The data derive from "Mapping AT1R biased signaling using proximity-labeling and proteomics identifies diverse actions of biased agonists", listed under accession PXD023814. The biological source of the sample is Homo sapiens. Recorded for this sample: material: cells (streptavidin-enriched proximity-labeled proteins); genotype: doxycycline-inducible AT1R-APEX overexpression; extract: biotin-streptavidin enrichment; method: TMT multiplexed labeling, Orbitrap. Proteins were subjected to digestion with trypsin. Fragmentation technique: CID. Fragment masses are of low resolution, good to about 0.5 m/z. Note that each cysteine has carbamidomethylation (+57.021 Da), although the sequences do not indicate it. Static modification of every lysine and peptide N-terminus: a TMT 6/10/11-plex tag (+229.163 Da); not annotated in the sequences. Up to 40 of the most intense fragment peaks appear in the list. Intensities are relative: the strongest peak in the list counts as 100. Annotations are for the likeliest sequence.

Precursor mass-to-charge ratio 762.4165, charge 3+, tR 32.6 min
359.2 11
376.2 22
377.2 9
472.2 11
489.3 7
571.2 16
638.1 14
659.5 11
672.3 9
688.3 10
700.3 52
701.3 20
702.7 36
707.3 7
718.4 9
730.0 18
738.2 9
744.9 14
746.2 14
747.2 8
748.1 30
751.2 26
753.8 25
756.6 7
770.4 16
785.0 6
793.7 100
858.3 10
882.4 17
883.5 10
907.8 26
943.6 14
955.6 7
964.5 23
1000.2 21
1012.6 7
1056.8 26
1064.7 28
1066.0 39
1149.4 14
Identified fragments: 882.4 y8, 638.1 y12^2+, 688.3 y13^2+ +T, 744.9 y14^2+ +L, 793.7 y15^2+ +P, 858.3 y16^2+ +E, 964.5 y18^2+ +LV, 359.2 b1 +E, 571.2 b3 +LV, 700.3 b4 +E, 702.7 b11^2+, 738.2 b12^2+ +A, 672.3 a4, 472.2 y4 or b2, 907.8 y17^2+ or b15^2+, 756.6 prec-H2O^3+, 701.3 b4 isotope, 883.5 y8 isotope
Sequence: ELVEPLTPSGEAPNQALLR with a sodium ion in place of a proton (+21.982 Da) (unlocalised)
Probability: 0.40
Could also be: other, 0.60